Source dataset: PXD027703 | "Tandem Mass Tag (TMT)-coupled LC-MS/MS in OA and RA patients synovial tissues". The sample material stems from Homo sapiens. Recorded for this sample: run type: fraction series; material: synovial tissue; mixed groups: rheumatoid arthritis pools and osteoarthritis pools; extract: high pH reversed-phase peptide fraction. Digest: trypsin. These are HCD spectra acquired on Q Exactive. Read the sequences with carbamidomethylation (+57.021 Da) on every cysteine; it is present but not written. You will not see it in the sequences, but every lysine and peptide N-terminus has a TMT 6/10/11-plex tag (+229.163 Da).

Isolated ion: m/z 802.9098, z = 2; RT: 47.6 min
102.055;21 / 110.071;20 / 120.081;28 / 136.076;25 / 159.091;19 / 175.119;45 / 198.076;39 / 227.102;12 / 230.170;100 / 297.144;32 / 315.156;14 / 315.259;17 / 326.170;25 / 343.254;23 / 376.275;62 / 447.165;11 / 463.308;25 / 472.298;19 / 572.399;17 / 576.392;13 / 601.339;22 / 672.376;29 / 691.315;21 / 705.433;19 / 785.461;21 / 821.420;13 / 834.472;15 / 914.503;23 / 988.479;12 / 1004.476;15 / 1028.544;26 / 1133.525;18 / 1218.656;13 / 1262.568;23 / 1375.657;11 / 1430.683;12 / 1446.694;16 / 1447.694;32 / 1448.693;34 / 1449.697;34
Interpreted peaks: 175.119 y1 +R, 691.315 y5, 1004.476 y8 +ALE, 1133.525 y9 +E, 1262.568 y10 +E, 343.254 b1 +L, 472.298 b2 +E, 601.339 b3 +E, 672.376 b4 +A, 785.461 b5 +L, 914.503 b6 +E, 1028.544 b7 +N, 447.165 y3-17, 315.259 a1, 102.055 E immonium, 230.170 intact tag
Shortlist: {"LEEALENLCER": "99%"}
Mods: only the fixed ones
Theoretical neutral mass: 1603.8079 Da
Share of listed intensity explained: 44%
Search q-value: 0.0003
Source protein: Protein canopy homolog 4 (CNPY4, Q8N129)
Organism: Homo sapiens
Measured neutral mass: 1603.805 Da
Order not shown by the fragments: L8-E10